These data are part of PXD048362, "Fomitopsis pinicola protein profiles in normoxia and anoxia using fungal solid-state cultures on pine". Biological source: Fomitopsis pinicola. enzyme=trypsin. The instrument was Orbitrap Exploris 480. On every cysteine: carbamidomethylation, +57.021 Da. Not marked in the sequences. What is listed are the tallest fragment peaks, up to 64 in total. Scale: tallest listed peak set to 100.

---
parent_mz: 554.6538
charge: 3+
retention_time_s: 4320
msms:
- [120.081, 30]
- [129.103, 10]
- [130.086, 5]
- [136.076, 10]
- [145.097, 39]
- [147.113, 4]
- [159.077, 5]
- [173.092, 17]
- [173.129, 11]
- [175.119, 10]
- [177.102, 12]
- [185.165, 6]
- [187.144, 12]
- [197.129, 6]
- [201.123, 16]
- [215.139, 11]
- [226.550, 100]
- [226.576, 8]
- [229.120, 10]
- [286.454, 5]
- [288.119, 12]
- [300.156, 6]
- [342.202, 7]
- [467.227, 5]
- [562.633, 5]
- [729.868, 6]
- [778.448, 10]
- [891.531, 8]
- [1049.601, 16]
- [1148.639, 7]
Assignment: TADILVSAIGKAEFVK
Confidence: good
Precursor mass error: -0.2 ppm
Intensity explained: 42%
Bonds covered: 7 of 15
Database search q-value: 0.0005
From protein: C-1-tetrahydrofolate synthase, cytoplasmic (FOMPIDRAFT_1126251, S8DZW3)
Neutral mass: 1660.940 Da
What each peak is:
120.08: immonium F
129.10: y1-18
130.09: y1-17
145.10: a2
147.11: y1
173.09: b2
197.13: y3^2+
288.12: b3
300.16: internal-ADI
342.20: internal-DIL
778.45: y7
891.53: y8
1049.60: y10